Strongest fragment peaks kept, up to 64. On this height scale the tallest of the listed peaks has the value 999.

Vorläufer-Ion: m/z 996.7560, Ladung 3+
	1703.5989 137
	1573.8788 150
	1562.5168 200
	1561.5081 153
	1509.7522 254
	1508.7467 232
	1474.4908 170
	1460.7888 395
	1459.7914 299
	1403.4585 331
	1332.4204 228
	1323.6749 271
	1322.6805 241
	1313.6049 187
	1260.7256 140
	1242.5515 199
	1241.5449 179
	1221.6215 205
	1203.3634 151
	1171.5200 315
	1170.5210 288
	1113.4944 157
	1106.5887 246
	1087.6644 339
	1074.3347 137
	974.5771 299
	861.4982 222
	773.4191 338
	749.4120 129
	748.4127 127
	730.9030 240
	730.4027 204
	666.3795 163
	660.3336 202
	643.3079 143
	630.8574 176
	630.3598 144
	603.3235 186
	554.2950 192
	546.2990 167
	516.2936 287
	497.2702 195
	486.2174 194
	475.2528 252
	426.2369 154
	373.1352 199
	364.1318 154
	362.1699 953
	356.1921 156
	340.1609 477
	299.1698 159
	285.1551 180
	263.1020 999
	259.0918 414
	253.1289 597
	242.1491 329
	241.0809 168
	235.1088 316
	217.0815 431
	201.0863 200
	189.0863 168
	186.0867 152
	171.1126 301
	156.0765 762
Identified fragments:
364.1318	y3 +SEE
1074.3347	y9
1203.3634	y10 +E
1332.4204	y11 +E
1403.4585	y12 +A
1474.4908	y13 +A
1561.5081	y14 +S
1703.5989	y16 +AA
263.1020	b2 +DF
362.1699	b3 +V
475.2528	b4 +I
546.2990	b5 +A
660.3336	b6 +N
773.4191	b7 +I
259.0918	y2-H2O
643.3079	b6-NH3
235.1088	a2
242.1491	GLA internal
299.1698	IAN internal
426.2369	PSGLA internal
497.2702	PSGLAA internal
1562.5168	y14 iso1
ID: DFVIANISAPSGLAASAAEEEDEEGESEE plus a sodium ion in place of a proton (+21.982 Da), site not determined
Est. probability: 90%
Source protein: Large ribosomal subunit protein bL25 (rplY, Q5LV90) | Neutral mass: 2987.246 Da

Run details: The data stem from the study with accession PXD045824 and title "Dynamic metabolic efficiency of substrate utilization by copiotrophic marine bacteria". Species in the dataset: Alteromonas macleodii and Ruegeria pomeroyi DSS-3. The digest was prepared with trypsin. The measurements were made on Orbitrap Fusion.